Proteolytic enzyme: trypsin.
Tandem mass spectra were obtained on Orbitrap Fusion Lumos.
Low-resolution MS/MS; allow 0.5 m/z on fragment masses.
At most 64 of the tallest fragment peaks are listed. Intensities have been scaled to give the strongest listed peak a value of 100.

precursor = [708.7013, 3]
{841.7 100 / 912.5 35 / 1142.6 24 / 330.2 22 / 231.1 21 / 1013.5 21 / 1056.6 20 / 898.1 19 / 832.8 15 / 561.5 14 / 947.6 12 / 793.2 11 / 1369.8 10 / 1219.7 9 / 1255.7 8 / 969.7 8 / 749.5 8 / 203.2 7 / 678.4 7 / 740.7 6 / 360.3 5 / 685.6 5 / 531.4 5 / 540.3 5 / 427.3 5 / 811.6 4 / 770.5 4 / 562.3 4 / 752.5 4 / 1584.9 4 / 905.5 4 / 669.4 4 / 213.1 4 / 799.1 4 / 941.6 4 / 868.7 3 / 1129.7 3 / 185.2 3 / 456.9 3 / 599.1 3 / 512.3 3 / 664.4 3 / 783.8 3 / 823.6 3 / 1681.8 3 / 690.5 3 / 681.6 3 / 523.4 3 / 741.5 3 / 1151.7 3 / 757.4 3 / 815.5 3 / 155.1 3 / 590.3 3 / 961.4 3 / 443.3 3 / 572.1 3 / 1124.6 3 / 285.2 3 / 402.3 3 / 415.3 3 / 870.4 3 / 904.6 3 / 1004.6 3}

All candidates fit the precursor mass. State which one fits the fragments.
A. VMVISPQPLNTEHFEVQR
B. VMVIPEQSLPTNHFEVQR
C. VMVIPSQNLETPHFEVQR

Which one? C, VMVIPSQNLETPHFEVQR. b and y ions matched to peaks: 16 for A, 17 for B and 23 for C.

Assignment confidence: almost certain
Fragment annotation: 203.2 a2 | 213.1 b2-H2O | 231.1 b2 | 285.2 y2-H2O | 330.2 b3 | 402.3 y3 | 415.3 a4 | 443.3 b4 | 512.3 a5 | 531.4 y4 | 540.3 b5 | 561.5 y14^3 | 572.1 y9^2 | 678.4 y5 | 685.6 y11^2 | 749.5 y12^2 | 793.2 y13^2 | 815.5 y6 | 832.8 y14-H2O^2 or y14-NH3^2 | 841.7 y14^2 | 898.1 y15^2 | 912.5 y7 | 947.6 y16^2 | 1013.5 y8 | 1124.6 y9-H2O | 1142.6 y9 | 1255.7 y10 | 1369.8 y11 | 1584.9 y13 | 1681.8 y14